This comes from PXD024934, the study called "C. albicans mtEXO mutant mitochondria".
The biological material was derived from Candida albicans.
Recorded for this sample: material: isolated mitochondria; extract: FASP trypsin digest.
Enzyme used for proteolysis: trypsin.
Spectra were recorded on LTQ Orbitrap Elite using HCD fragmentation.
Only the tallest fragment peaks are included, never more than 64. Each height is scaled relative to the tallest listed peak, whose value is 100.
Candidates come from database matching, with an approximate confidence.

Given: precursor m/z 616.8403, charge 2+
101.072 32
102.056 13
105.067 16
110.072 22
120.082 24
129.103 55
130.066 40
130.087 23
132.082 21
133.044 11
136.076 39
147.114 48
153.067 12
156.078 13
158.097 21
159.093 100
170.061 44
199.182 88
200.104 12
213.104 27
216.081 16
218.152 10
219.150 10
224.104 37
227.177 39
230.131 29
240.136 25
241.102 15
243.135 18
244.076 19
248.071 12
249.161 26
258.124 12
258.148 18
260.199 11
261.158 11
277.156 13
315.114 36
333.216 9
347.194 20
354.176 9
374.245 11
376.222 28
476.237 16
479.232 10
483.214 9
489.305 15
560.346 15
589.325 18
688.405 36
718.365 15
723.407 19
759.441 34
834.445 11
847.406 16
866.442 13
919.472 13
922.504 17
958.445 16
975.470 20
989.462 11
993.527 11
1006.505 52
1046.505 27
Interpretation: ILSC[+57.0215]AGAAIGTAK
How sure: 99%
Close rivals: none found
Modified residues: carbamidomethylation on C4 | Elemental formula: C52H93N15O17S | Matched intensity: 32% | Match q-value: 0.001 | Source protein: V-type proton ATPase proteolipid subunit (VMA11, Q5AH00) | Species: Candida albicans | Precursor neutral mass: 1231.666 Da | Termini: one end was not made by the enzyme
Fragment matches: {"y1-H2O": 129.103, "y1-NH3": 130.087, "imm C(cam)": 133.044, "y1": 147.114, "a2": 199.182, "AGA internal": 200.104, "y2": 218.152, "b2": 227.177, "y4": 376.222, "y5": 489.305, "y6": 560.346, "y8": 688.405, "y9": 759.441, "y10": 919.472, "y11": 1006.505}